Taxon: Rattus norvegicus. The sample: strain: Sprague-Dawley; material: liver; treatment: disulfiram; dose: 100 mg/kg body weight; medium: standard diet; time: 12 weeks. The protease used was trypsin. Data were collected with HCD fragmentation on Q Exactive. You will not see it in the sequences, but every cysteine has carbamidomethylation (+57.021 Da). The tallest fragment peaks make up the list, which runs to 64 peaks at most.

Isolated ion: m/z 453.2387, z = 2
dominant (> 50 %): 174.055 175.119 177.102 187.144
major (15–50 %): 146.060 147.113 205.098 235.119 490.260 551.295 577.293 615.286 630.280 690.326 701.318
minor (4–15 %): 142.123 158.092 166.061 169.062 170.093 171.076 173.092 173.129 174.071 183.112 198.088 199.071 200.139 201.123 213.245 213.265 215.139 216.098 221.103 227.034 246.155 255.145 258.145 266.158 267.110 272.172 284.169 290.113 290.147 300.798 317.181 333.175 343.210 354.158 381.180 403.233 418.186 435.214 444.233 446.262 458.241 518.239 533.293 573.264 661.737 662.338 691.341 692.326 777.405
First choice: QSLSSIDR
Estimated confidence: 0.99
Calculated monoisotopic mass: 904.4614 Da
Taxon: Rattus norvegicus
Observed mass: 904.463 Da
Residues the ladder does not order: none
Peaks accounted for: 175.119 y1, 577.293 y5, 490.260 y4, 158.092 y1-NH3, 444.233 p-H2O^2+, 198.088 b2-H2O, 777.405 y7, 403.233 y3, 216.098 b2, 290.147 y2, 199.071 b2-NH3